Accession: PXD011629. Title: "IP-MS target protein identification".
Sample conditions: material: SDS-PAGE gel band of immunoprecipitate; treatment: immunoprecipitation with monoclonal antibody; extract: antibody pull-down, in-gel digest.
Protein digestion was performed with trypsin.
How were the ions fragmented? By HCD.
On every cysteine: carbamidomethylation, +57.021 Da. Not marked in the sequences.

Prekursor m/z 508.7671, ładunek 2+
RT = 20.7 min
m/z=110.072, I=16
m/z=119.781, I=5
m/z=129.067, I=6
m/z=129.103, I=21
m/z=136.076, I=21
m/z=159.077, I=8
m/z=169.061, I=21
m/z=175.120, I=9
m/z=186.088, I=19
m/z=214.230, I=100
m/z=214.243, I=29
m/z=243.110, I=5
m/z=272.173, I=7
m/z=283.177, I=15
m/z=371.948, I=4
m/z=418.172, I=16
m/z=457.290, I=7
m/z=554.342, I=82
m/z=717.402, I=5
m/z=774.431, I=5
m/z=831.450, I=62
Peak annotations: 175.120 y1; 272.173 y2; 457.290 y4; 554.342 y5; 717.402 y6; 774.431 y7; 831.450 y8; 186.088 b2; 243.110 b3; 169.061 b2-NH3; 283.177 internal-PGK; 136.076 imm. Y
Rank 1: GQGGYPGKPR [near certain]
Mods: none; Molecular formula: C44H69N15O13; Precursor mass error: -0.3 ppm; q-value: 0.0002; Order not shown by the fragments: G1-Q2, G7-K8